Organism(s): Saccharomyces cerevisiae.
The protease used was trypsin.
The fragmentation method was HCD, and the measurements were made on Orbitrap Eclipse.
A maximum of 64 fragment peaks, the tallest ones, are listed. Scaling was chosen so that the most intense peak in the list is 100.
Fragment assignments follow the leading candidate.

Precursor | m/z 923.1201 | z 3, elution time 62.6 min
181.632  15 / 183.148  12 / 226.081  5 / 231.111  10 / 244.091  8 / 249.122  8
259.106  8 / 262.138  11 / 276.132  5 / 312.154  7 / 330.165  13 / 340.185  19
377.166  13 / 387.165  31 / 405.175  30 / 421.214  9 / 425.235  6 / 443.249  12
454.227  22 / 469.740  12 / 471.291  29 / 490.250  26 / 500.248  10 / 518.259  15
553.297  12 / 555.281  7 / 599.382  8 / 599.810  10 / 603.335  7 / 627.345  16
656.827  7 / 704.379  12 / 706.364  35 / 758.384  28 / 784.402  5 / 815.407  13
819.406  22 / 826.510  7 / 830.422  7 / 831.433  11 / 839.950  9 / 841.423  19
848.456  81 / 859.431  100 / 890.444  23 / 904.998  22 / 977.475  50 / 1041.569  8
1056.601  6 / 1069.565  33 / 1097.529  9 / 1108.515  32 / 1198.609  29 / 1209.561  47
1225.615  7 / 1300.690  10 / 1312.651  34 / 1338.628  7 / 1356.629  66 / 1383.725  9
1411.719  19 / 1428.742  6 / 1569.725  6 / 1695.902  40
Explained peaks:
226.081 → int(EN-H2O)
244.091 → int(EN)
249.122 → b4-NH3++
262.138 → y2
312.154 → int(DTI-H2O)
330.165 → int(DTI)
340.185 → int(PIE)
377.166 → y3
421.214 → b7-H2O++
443.249 → int(DTIL)
454.227 → int(PIEN)
469.740 → b8-H2O++
490.250 → y4
553.297 → int(PIENV)
599.810 → b10++
603.335 → y5
627.345 → b5
656.827 → b11++
704.379 → y6
706.364 → b12++
758.384 → b6
819.406 → y7
830.422 → b14++
831.433 → a7
841.423 → b7-H2O
859.431 → b7
890.444 → y8
977.475 → y9
1041.569 → a9
1069.565 → b9
1108.515 → y10
1198.609 → b10
1209.561 → y11
1312.651 → b11
1338.628 → y12-H2O
1356.629 → y12
1383.725 → a12
1411.719 → b12
Best candidate: RVEEIMTPIENVFTMSADTILDDK
Certainty: confident
Mods: none | Formula: C119H195N29O42S2 | Precursor mass error: -2.6 ppm | Bonds covered: 17 of 23 | From protein: Protein MAM3 (MAM3, Q12296) | Residues: 254-277 | Neutral mass: 2766.338 Da